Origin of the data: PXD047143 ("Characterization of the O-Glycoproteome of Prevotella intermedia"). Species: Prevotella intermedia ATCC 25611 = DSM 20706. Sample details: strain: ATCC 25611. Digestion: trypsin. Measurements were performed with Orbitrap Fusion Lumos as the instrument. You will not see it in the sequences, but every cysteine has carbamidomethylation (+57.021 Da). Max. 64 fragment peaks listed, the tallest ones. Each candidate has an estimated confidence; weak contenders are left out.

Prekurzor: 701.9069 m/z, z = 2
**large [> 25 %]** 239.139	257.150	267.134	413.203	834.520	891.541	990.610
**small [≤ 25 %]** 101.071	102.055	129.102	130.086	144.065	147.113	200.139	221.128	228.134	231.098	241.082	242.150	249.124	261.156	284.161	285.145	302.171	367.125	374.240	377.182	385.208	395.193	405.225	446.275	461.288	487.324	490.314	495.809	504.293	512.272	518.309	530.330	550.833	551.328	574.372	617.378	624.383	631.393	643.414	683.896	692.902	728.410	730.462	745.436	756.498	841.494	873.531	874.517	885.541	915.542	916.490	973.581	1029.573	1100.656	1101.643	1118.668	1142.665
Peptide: [+42.0106]-ELQVGPLHLLNK (confidence 75%)
Identified fragments:
- imm(Q), 101.071
- imm(E), 102.055
- y1-H2O, 129.102
- y1-NH3, 130.086
- a1, 144.065
- y1, 147.113
- QV-CO internal, 200.139
- QV internal, 228.134
- LQ internal, 242.150
- a2, 257.150
- y2, 261.156
- b2-H2O, 267.134
- b2, 285.145
- y3, 374.240
- a3, 385.208
- b3-H2O, 395.193
- GPLH internal, 405.225
- b3, 413.203
- y8++, 446.275
- PLHL internal, 461.288
- y4, 487.324
- y9++, 495.809
- b4, 512.272
- y10-NH3++, 551.328
- PLHLL internal, 574.372
- y5, 624.383
- p-H2O++, 692.902
- y7, 834.520
- y8-NH3, 874.517
- y8, 891.541
- b8, 916.490
- y9-NH3, 973.581
- y9, 990.610
- b9, 1029.573
- y10-NH3, 1101.643
- y10, 1118.668
- b10, 1142.665